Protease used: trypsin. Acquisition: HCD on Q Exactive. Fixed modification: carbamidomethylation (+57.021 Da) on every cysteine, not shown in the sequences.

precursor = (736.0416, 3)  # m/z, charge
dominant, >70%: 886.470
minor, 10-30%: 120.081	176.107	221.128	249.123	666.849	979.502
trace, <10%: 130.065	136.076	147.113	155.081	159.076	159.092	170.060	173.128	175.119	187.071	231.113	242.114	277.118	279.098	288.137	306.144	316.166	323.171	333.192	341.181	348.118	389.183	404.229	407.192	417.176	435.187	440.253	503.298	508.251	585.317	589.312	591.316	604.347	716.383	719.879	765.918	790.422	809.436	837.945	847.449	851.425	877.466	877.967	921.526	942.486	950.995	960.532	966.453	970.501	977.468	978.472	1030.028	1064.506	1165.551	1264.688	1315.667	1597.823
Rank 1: FTGEPGSVVPLRDTIEAFDR
ID confidence: high, 99%
Molecular formula: C98H152N26O32; Mass error: -1.6 ppm; Share of listed intensity explained: 76%; Bonds covered: 13 of 19; Precursor neutral mass: 2205.103 Da
Annotation:
ion	m/z
y1	175.119
y4	508.251
y7	851.425
y8	966.453
y11²⁺	666.849
y12²⁺	716.383
y13²⁺	765.918
y14²⁺	809.436
y15²⁺	837.945
y16²⁺	886.470
y17²⁺	950.995
y18²⁺	979.502
y19²⁺	1030.028
b2	249.123
b3	306.144
b4	435.187
y11-NH3	1315.667
y16-H2O²⁺	877.466
y17-NH3²⁺	942.486
y18-H2O²⁺	970.501
b2-H2O	231.113
b3-H2O	288.137
b4-H2O	417.176
a2	221.128
a4	407.192
internal PG	155.081
internal TG	159.076
internal GE	187.071
internal PGS	242.114
internal PGSV	341.181
internal PGSVV	440.253
immonium F	120.081
y16-H2O²⁺ isotope	877.967